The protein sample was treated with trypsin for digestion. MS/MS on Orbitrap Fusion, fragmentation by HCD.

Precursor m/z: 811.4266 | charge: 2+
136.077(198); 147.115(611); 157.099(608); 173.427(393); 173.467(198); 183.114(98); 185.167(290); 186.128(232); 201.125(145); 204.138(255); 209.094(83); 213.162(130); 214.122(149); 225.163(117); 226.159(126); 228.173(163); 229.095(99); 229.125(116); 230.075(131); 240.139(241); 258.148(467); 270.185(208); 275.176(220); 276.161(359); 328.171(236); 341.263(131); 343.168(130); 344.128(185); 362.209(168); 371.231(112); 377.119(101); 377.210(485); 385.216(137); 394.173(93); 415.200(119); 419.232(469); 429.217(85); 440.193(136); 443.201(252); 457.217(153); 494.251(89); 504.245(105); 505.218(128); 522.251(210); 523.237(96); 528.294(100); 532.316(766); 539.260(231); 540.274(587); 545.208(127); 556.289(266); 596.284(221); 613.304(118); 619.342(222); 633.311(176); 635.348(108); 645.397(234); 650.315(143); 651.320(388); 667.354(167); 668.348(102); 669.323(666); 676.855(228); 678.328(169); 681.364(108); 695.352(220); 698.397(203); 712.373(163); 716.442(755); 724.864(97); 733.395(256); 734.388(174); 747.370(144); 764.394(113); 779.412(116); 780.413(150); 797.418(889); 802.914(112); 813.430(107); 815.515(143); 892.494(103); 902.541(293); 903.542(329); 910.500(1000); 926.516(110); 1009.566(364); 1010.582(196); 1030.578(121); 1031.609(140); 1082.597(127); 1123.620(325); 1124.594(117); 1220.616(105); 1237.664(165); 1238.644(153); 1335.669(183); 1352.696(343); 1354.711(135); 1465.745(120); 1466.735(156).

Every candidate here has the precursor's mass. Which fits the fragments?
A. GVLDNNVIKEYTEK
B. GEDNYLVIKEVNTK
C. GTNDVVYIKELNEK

A - GVLDNNVIKEYTEK. Counting the matched b and y ions gives 15 for A, 2 for B and 1 for C.

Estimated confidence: 99%
Explained peaks:
y1 +K: 147.115
y2 +E: 276.161
y3 +T: 377.210
y4 +Y: 540.274
y5 +E: 669.323
y6 +K: 797.418
y7 +I: 910.500
y8 +V: 1009.566
y9 +N: 1123.620
y10 +N: 1237.664
y10 2+: 619.342
y11 +D: 1352.696
y11 2+: 676.855
y12 2+ +L: 733.395
b2 +GV: 157.099
b3 +L: 270.185
b4 +D: 385.216
b6 +NN: 613.304
b7 +V: 712.373
b10 +IKE: 1082.597
y2-H2O: 258.148
y6-H2O: 779.412
y7-H2O: 892.494
y10-NH3: 1220.616
y11-NH3: 1335.669
b6-NH3: 596.284
b7-NH3: 695.352
precursor-NH3 2+: 802.914
int LDN: 343.168
int DNN: 344.128
int IKE: 371.231
immonium Y: 136.077